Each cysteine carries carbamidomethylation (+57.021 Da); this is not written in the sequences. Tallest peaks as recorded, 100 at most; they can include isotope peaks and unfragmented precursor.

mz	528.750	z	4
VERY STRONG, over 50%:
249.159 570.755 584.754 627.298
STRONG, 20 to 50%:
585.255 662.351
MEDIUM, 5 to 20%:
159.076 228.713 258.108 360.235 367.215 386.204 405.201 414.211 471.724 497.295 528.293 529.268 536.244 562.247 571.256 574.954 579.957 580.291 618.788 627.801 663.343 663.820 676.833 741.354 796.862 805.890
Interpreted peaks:
249.159 → a2
258.108 → int QE
360.235 → y3
386.204 → int KQE
405.201 → y7-H2O(2+)
414.211 → y7(2+)
471.724 → y8(2+)
497.295 → y4
536.244 → y9(2+)
570.755 → y10-H3PO4(2+)
571.256 → y10-H3PO4(2+) M+1
627.298 → y11-H3PO4(2+)
627.801 → y11-H3PO4(2+) M+1
662.351 → b5
676.833 → y12-H3PO4(2+)
741.354 → y13-H3PO4(2+)
Top candidate: YIKQEVLS(ph)EDENSHGRK - 98%
Monoisotopic mass: 2110.9685 Da
Backbone bonds with an ion: 6 of 16
Protein: CBF1-interacting co-repressor CIR N-terminal domain-containing protein (cir-1, G5EBE3)
Protein's organism: Caenorhabditis elegans
Residues whose order the peaks leave open: Y1-E5, V6-S8, E11-S13, G15-K17

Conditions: The sample originates from Caenorhabditis elegans. Enzyme: trypsin. Recorded with HCD fragmentation (instrument: Q Exactive HF).